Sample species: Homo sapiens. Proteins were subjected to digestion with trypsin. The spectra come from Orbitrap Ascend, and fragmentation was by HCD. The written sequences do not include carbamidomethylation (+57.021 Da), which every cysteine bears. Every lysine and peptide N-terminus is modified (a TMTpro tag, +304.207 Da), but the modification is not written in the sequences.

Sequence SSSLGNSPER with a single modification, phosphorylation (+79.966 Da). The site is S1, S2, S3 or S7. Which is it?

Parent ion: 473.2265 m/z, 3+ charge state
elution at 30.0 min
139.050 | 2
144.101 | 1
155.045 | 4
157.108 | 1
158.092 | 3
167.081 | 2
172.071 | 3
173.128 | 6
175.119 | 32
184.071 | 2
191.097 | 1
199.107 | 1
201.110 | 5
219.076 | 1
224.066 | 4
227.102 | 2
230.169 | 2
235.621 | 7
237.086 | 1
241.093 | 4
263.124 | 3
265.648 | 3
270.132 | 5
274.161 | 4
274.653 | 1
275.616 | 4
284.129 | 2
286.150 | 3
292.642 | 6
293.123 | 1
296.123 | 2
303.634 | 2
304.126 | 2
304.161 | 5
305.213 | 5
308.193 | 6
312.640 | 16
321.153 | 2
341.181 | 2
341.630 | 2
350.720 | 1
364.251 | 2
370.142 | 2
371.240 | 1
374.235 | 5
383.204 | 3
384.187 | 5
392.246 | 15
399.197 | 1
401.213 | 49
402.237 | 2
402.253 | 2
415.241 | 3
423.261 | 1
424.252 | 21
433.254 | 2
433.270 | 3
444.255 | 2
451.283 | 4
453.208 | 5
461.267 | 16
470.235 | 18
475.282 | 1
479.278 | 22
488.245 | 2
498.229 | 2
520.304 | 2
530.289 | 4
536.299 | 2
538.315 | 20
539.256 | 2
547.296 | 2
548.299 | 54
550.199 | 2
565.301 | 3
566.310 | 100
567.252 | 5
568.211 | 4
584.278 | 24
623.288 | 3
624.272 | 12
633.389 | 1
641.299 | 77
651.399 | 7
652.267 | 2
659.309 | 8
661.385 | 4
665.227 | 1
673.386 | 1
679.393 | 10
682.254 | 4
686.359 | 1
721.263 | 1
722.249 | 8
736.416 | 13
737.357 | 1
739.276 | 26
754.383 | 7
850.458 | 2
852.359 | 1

Ion(s) b3 at 566.310, b5 at 736.416 and y6 at 739.276: match for S7, no match for S3. Compatible with b2 at 479.278, b3 at 566.310 and y6 at 739.276: S7. Not compatible: S2. Ion(s) b2 at 479.278, b3 at 566.310 and y6 at 739.276: match for S7, no match for S1. The modification is located at S7, i.e. SSSLGNS(ph)PER.

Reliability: near certain, 99%
Peak assignments: 157.11 is y1-H2O, 158.09 is y1-NH3, 172.07 is int GN, 175.12 is y1, 199.11 is int PE-CO, 201.11 is y3²⁺, 227.10 is int PE, 235.62 is y4-H3PO4²⁺, 286.15 is y2-H2O, 292.64 is y5-H3PO4²⁺, 304.16 is y2, 305.21 is cleaved tag, 321.15 is y6-H3PO4²⁺, 341.63 is y5²⁺, 364.25 is a1, 370.14 is y6²⁺, 383.20 is y3-H2O, 384.19 is y3-NH3, 392.25 is b1, 401.21 is y3, 451.28 is a2, 461.27 is b2-H2O, 470.24 is y4-H3PO4, 479.28 is b2, 538.32 is a3, 548.30 is b3-H2O, 550.20 is y4-H2O, 566.31 is b3, 568.21 is y4, 584.28 is y5-H3PO4, 641.30 is y6-H3PO4, 651.40 is a4, 661.39 is b4-H2O, 665.23 is y5-NH3, 679.39 is b4, 682.25 is y5, 721.26 is y6-H2O, 722.25 is y6-NH3, 736.42 is b5, 739.28 is y6, 754.38 is y7-H3PO4, 850.46 is b6, 852.36 is y7